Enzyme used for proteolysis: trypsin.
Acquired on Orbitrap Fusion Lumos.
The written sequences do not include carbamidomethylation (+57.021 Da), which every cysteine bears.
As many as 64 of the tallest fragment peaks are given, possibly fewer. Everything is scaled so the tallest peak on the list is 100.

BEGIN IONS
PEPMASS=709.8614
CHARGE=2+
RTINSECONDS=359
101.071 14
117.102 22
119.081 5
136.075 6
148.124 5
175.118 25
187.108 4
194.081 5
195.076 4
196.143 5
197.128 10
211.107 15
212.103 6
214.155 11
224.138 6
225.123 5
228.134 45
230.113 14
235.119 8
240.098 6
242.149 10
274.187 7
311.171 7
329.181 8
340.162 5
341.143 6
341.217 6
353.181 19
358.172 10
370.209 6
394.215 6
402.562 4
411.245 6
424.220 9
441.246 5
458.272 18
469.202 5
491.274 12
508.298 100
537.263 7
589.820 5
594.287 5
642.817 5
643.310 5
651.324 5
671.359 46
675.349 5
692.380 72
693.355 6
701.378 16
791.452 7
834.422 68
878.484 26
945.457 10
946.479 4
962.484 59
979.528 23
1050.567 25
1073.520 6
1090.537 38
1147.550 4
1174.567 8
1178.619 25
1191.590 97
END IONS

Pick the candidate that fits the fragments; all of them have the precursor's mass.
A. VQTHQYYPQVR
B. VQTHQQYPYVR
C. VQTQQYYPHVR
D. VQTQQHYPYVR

It is C, VQTQQYYPHVR.

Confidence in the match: 0.99
Peak identities:
508.298 y4
1191.590 y9
834.422 y6
962.484 y7
671.359 y5
228.134 b2
1090.537 y8
175.118 y1
211.107 b2-NH3
230.113 int(QT)
101.071 immonium Q
491.274 y4-NH3
358.172 int(QTQ)
945.457 y7-NH3
235.119 int(PH)
1174.567 y9-NH3
329.181 b3
311.171 b3-H2O
537.263 y8-NH3^2+
274.187 y2
136.075 immonium Y
212.103 int(QT-H2O)
394.215 y3-NH3
1073.520 y8-NH3
411.245 y3
651.324 y10-H2O^2+
340.162 int(QTQ-H2O)